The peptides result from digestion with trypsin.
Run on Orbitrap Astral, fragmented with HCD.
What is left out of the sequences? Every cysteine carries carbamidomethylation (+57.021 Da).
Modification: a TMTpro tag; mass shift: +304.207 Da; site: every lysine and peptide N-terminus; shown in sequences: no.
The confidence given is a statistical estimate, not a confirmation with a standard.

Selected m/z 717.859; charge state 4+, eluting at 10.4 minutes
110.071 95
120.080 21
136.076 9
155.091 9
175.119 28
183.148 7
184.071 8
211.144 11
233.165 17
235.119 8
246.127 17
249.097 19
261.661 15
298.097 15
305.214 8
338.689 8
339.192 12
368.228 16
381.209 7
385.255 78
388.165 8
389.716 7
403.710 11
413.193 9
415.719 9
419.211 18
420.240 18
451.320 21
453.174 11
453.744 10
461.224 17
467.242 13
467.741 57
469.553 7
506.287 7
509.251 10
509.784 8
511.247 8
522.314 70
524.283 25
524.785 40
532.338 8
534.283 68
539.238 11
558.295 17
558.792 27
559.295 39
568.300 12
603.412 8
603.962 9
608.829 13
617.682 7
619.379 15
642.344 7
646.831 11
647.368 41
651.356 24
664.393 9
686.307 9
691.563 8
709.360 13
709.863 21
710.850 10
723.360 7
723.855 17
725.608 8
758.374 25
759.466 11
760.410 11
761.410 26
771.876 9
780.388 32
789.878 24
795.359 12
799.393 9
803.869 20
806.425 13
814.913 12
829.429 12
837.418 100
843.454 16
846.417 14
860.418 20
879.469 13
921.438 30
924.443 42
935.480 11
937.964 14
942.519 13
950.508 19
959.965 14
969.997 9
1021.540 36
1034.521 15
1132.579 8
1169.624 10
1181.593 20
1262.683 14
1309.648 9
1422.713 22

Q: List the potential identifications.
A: DNINCLFQHCIQALGEEHPIR, probability 99%

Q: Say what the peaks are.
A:
110.071	immonium H
120.080	immonium F
175.119	y1
183.148	internal PI-CO
211.144	internal PI
235.119	internal HP
261.661	y4++
298.097	internal HC
305.214	tag ion
368.228	y3-NH3
385.255	y3
388.165	internal INC
413.193	internal FQH
419.211	y7++
420.240	b1
453.174	internal GEEH
467.242	y8-NH3++
506.287	a2
522.314	y4
534.283	b2
539.238	internal QHCI
647.368	b3
651.356	y5
723.855	b9++
761.410	b4
771.876	y13-NH3++
795.359	b10-NH3++
803.869	b10++
837.418	y7
860.418	b11++
921.438	b5
924.443	b12++
950.508	y8
959.965	b13++
1021.540	y9
1034.521	b6
1132.579	y10-NH3
1181.593	b7
1262.683	y11
1309.648	b8
1422.713	y12

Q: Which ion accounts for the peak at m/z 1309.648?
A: At m/z 1309.648 the ion is b8, which denotes the first 8 residues (DNINCLFQ), charge 1+.